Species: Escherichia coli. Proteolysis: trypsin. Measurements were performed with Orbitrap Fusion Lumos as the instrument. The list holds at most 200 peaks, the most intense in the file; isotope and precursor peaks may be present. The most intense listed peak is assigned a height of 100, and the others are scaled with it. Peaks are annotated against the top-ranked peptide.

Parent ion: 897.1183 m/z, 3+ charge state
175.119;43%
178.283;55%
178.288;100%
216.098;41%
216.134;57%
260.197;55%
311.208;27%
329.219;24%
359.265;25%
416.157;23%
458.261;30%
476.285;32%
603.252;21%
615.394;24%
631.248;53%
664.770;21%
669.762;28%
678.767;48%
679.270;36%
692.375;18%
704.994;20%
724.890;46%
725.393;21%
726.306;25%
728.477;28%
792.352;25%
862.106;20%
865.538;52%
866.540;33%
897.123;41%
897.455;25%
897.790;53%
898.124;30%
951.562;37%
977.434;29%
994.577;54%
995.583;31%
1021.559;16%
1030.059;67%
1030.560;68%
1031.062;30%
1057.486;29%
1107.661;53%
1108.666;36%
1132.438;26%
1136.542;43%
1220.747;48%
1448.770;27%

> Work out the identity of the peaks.
1030.56  y18++ iso1
1030.06  y18++
994.58  y8
1107.66  y9
897.79  p+++ iso2
631.25  b5
865.54  y7
678.77  b12++
1220.75  y10
175.12  y1
216.10  b2
897.12  p+++
1108.67  y9 iso1
679.27  b12++ iso1
866.54  y7 iso1
995.58  y8 iso1
898.12  p+++ iso3
1031.06  y18++ iso2
728.48  y6
669.76  b12-H2O++
1132.44  b10
726.31  b13-H2O++
897.46  p+++ iso1
615.39  y5
416.16  int(YDH)
603.25  a5

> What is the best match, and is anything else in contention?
{"TNYDHPSAMDHSLLLEHLQALKR": 0.99}